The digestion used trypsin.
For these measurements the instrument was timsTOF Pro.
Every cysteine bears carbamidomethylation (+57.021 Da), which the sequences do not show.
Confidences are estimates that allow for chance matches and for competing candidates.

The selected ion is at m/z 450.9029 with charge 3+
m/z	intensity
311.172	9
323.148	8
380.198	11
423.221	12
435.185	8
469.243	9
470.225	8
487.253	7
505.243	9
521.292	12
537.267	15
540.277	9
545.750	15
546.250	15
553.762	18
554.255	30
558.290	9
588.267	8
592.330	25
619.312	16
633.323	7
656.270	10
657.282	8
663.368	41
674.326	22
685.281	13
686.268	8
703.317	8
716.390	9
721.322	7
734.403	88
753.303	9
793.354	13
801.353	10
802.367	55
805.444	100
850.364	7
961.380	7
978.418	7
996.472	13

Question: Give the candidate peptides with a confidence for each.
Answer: LLQGHQHNFEK - firm

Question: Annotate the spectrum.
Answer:
554.255: y9-NH3 2+
674.326: y5
553.762: y9-H2O 2+
619.312: y10 2+
537.267: y4
996.472: y8
423.221: y3
470.225: y7 2+

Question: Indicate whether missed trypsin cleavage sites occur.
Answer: Missed cleavages: none.